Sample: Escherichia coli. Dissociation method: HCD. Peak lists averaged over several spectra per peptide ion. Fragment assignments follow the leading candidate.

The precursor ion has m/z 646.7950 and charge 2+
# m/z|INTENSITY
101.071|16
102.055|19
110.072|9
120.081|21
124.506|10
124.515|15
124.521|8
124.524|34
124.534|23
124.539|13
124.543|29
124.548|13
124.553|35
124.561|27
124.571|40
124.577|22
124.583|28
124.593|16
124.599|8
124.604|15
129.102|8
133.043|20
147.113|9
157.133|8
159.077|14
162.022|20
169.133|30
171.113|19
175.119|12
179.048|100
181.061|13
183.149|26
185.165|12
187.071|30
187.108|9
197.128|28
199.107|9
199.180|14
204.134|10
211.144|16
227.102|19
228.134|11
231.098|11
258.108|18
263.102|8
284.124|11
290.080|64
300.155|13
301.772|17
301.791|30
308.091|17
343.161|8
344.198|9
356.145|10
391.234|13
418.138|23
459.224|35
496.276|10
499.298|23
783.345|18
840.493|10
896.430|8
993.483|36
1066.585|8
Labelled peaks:
179.048 y1
308.091 y2
171.113 b2
300.155 b3
496.276 b5
290.080 y2-H2O
418.138 y3-H2O
284.124 GEP internal
343.161 DVQ internal
344.198 PVF internal
459.224 PVFD internal
101.071 immonium Q
102.055 immonium E
120.081 immonium F
133.043 immonium C(cam)
Assignment: LGEPVFDVQEC[Carbamidomethyl]
ID confidence: near certain
Chemical formula: C56H85N13O20S | Monoisotopic mass: 1291.5755 Da | Intensity explained: 31% | Taxon: Escherichia coli | Residues whose order the peaks leave open: L1-G2, P4-V5, F6-Q9